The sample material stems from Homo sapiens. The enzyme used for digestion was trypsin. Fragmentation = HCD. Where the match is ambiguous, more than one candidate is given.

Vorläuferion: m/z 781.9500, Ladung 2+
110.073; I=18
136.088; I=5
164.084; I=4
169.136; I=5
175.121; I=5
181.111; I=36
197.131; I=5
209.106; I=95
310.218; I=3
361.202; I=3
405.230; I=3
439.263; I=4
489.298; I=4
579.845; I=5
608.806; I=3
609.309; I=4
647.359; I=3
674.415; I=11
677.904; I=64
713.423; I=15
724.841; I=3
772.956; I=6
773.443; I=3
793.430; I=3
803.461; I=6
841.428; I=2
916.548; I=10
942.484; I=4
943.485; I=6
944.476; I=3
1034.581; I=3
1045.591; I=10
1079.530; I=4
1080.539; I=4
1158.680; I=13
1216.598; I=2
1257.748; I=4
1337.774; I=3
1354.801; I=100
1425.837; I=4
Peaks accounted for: 175.121 = y1 +R, 361.202 = y2 +W, 489.298 = y3 +K, 674.415 = y5 +GK, 803.461 = y6 +E, 916.548 = y7 +L, 1045.591 = y8 +E, 1158.680 = y9 +L, 579.845 = y9(2+), 1257.748 = y10 +V, 1354.801 = y11 +P, 677.904 = y11(2+), 1425.837 = y12 +A, 713.423 = y12(2+), 209.106 = b2 +HA, 405.230 = b4 +PV, 647.359 = b6 +LE, 1337.774 = y11-NH3, 181.111 = a2, 773.443 = parent-NH3(2+), 169.136 = int. PV-CO, 197.131 = int. PV, 310.218 = int. PVL, 439.263 = int. PVLE, 110.073 = immonium H
Rank 1: HAPVLELEGKKWR
ID confidence: almost certain, 99%
Formula: C72H115N21O18 | Monoisotopic mass: 1561.8729 Da | Share of listed intensity explained: 89% | Observed mass: 1561.885 Da